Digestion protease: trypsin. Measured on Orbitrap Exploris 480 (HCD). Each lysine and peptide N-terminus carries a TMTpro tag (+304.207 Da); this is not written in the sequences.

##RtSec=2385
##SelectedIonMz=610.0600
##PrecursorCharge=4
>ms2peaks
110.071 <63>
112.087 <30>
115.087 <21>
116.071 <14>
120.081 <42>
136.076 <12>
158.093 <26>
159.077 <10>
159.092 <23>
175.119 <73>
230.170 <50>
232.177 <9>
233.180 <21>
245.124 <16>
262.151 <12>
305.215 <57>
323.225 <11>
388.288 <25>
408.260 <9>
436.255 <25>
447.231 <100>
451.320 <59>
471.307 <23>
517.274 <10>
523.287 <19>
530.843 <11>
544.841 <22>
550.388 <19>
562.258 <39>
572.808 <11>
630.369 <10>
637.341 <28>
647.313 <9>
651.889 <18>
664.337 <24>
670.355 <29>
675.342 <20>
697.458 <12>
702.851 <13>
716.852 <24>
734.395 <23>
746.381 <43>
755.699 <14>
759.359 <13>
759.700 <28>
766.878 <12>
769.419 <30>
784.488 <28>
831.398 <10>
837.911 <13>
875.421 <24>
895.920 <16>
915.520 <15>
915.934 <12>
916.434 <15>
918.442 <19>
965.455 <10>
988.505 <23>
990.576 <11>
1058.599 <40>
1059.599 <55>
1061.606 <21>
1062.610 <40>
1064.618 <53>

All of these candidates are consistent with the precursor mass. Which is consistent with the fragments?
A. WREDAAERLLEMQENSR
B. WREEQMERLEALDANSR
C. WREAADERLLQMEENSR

Answer: B
Number of matched b and y ions: 6 for A, 16 for B and 6 for C.

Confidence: secure
Ion assignments: Imm-R-NH3 at 112.087; y_1-NH3 at 158.093; Imm-W at 159.092; y_1 at 175.119; y_2-NH3 at 245.124; y_2 at 262.151; whole tag at 305.215; y_4 at 447.231; b_5++ at 517.274; y_5 at 562.258; y_10++ at 572.808; b_2-NH3 at 630.369; b_7++ at 647.313; b_13+++ at 664.337; y_6 at 675.342; y_12++ at 702.851; b_8-NH3++ at 716.852; y_7 at 746.381; y_13++ at 766.878; y_14++ at 831.398; b_10-NH3++ at 837.911; y_8 at 875.421; y_15++ at 895.920; y_16-NH3++ at 965.455; y_9 at 988.505